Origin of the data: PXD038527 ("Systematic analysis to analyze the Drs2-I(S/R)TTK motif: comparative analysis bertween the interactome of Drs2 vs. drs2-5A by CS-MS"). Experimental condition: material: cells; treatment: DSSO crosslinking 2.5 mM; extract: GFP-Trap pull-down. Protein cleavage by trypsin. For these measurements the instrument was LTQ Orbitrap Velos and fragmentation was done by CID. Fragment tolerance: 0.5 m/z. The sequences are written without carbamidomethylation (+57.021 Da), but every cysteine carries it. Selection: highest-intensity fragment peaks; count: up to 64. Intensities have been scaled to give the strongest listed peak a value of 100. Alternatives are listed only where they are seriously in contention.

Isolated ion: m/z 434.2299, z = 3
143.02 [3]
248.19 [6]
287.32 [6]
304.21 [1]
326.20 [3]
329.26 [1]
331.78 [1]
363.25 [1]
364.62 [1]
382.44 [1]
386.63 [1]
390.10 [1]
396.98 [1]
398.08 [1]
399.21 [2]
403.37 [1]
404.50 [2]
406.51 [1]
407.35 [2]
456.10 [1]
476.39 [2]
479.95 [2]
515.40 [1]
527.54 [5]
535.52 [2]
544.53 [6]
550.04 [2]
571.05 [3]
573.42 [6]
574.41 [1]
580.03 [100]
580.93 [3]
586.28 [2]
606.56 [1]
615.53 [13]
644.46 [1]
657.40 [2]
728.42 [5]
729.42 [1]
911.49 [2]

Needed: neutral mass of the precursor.
1299.668 Da. Working: subtract the proton mass 1.00728 from the m/z, then multiply by 3.

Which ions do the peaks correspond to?
y11++ at 580.03; y12++ at 615.53; y10++ at 544.53; y5 at 573.42; y2 at 248.19; y5++ at 287.32; b11++ at 527.54; b8 at 728.42; y11-H2O++ at 571.05; b2 at 143.02; b4-NH3 at 326.20; y10-H2O++ at 535.52; y9++ at 479.95; y4 at 476.39; b7 at 657.40; y5 isotope at 574.41; b8 isotope at 729.42; y6 at 644.46

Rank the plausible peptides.
AAAEKADAPIDTK
Estimated confidence: 99%